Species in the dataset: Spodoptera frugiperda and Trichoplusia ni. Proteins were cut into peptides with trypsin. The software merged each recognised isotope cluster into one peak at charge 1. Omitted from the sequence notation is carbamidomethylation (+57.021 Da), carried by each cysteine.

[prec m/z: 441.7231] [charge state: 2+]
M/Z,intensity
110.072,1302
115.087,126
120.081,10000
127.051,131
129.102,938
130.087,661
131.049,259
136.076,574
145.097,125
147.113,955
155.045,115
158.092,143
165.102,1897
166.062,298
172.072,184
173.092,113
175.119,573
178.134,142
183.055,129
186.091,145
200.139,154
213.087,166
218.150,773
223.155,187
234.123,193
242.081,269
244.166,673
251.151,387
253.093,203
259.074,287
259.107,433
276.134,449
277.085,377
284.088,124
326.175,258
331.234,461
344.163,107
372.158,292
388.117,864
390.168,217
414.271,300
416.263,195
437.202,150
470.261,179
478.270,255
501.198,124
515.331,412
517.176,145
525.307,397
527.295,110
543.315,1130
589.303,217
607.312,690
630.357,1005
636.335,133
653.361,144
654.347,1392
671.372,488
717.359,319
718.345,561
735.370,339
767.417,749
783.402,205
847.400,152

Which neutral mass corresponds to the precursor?
881.432 Da, from (m/z − 1.00728) × 2.

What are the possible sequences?
1. FQEM[+15.9949]LAK (0.99)

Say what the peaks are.
y1+ 147.113; y2+ 218.150; y3+ 331.234; y4+ 478.270; y5+ 607.312; y6+ 735.370; b2+ 276.134; y1-H2O+ 129.102; y1-NH3+ 130.087; y2-H2O+ 200.139; y4-CH4SO+ 414.271; y5-CH4SO+ 543.315; y5-H2O+ 589.303; y6-CH4SO+ 671.372; y6-H2O+ 717.359; y6-NH3+ 718.345; b2-NH3+ 259.107; int EM[+15.9949]-H2O 259.074; int EM[+15.9949] 277.085; int EM[+15.9949]L-H2O 372.158; int EM[+15.9949]L 390.168; imm. F 120.081

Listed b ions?
b2.

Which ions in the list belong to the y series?
y1, y2, y3, y4, y5 and y6.

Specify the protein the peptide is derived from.
Large ribosomal subunit protein mL64 (LOC118263395, A0A9R0EFW9, Spodoptera frugiperda), residues 205 to 211 (shared; other genes: 2).

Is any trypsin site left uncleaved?
No site was missed.